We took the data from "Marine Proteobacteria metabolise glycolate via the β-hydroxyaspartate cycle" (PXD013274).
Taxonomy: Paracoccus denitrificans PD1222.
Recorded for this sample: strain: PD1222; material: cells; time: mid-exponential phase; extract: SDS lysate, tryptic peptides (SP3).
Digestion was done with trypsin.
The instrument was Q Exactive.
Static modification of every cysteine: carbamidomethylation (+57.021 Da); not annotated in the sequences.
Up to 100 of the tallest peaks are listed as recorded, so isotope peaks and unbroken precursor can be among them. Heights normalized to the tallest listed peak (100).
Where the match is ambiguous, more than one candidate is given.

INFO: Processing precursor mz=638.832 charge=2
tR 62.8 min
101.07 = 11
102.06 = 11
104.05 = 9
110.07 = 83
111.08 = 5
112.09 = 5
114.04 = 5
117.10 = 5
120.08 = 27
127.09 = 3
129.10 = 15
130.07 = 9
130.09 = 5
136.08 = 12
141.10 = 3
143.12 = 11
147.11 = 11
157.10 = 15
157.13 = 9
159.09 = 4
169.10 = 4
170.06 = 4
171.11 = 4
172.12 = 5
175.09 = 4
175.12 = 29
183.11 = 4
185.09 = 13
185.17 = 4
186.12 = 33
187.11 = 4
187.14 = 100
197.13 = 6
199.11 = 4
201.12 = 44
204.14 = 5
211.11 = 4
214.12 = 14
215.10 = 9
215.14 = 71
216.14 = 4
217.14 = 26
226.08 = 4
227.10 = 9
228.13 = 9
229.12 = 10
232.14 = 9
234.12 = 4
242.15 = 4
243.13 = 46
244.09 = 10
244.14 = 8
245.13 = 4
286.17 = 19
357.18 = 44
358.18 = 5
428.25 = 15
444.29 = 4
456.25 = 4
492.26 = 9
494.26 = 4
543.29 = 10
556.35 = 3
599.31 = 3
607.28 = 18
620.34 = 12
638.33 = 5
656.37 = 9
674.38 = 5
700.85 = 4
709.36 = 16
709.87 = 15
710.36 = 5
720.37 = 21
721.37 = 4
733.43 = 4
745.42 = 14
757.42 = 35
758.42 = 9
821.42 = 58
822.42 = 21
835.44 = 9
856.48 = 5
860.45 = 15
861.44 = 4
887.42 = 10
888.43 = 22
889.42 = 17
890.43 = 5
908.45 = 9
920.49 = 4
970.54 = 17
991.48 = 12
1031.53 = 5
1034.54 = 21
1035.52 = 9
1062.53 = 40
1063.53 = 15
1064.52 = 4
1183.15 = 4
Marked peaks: 175.12 = y1+ +R, 232.14 = y2+ +G, 492.26 = y4+ +M[Oxidation]L, 607.28 = y5+ +D, 720.37 = y6+ +I, 821.42 = y7+ +T, 920.49 = y8+ +V, 1034.54 = y9+ +N, 243.13 = b2+ +LE, 357.18 = b3+ +N, 456.25 = b4+ +V, 543.29 = y5-CH4SO+, 656.37 = y6-CH4SO+, 757.42 = y7-CH4SO+, 215.14 = a2+, 102.06 = E immonium, 104.05 = M immonium, 112.09 = R-NH3 immonium, 216.14 = a2+ M+1, 244.14 = b2+ M+1, 358.18 = b3+ M+1, 721.37 = y6+ M+1, 758.42 = y7-CH4SO+ M+1, 822.42 = y7+ M+1
Best candidate: LENVTIDM[Oxidation]LGR (99%)
Elemental formula: C53H93N15O19S
Monoisotopic mass: 1275.6493 Da
Matched intensity: 34%
Bond coverage: 8 of 10
Source protein: Chaperonin GroEL (groEL1, A1B877)
Protein's organism: Paracoccus denitrificans
Precursor neutral mass: 1275.649 Da
Order not fixed by the main ion series: L1-E2, M8-L9